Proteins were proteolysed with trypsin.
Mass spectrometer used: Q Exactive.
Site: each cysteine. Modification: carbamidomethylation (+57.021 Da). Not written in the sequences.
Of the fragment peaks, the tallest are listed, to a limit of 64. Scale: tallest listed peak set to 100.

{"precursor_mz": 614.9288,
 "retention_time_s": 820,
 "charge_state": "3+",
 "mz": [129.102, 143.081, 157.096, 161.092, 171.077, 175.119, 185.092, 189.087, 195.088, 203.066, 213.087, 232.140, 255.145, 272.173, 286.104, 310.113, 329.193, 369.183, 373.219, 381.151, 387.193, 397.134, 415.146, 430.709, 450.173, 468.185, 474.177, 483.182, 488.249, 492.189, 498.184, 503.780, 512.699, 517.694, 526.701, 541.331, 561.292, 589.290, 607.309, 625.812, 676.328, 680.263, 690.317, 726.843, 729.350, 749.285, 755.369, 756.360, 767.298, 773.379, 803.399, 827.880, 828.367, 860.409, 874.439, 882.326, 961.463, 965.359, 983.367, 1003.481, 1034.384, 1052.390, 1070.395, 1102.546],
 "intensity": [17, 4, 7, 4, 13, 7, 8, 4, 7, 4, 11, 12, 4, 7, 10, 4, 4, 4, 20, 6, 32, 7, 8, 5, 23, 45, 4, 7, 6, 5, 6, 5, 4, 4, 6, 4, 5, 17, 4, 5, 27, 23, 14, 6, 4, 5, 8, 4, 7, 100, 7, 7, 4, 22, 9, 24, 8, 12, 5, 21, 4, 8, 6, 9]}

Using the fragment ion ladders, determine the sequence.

Precursor m/z = 614.9288, charge = 3+, neutral mass = 1841.765 Da.

The y ions, taken from the C-terminus, build up from water plus a proton (19.018):
y1 175.119: +156.101 = R
y2 272.173: +97.054 = P
y3 373.219: +101.046 = T
y4 488.249: +115.030 = D
y5 589.290: +101.041 = T
y6 676.328: +87.038 = S
y7 773.379: +97.051 = P
y8 860.409: +87.030 = S
y9 961.463: +101.054 = T
Beyond the last y ion, up to the whole peptide (MH+): 881.31 = residues left unassigned

b series, N-terminal end first, starting from the mass of a proton (1.007):
b2 195.088: +194.081 = tentatively G + H, order unknown
b3 310.113: +115.025 = D
b4 381.151: +71.038 = A
b5 468.185: +87.034 = S
b7 680.263: +212.078 = tentatively D + P, order unknown
b8 767.298: +87.035 = S
b9 882.326: +115.028 = D
b10 983.367: +101.041 = T
b11 1070.395: +87.028 = S

The steps fix [194.081]DAS[212.078]SDTSPSTDTPR, where a mass stands for residues that they leave open.

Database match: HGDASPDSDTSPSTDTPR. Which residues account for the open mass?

194.081 Da is HG, whose residues add up to 194.080.
212.078 Da is PD, whose residues add up to 212.080.
Total: 1841.766 Da calculated, 1841.765 Da from the precursor.

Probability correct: 0.99
Assignments:
int. SP-CO 157.096
int. TS-CO 161.092
int. TS-H2O 171.077
y1 175.119
int. SP 185.092
int. TS 189.087
b2 195.088
int. DS 203.066
int. PD 213.087
y2-NH3 255.145
y2 272.173
b3 310.113
y3 373.219
b4 381.151
y7^2 387.193
int. PDSD 415.146
y8^2 430.709
b5-H2O 450.173
b5 468.185
b10-H2O^2 483.182
y4 488.249
b10^2 492.189
b11-H2O^2 526.701
y5 589.290
y6 676.328
b7 680.263
b8-H2O 749.285
y7-H2O 755.369
y7-NH3 756.360
b8 767.298
y7 773.379
y8 860.409
b9 882.326
y9 961.463
b10-H2O 965.359
b10 983.367
b11-H2O 1052.390
b11 1070.395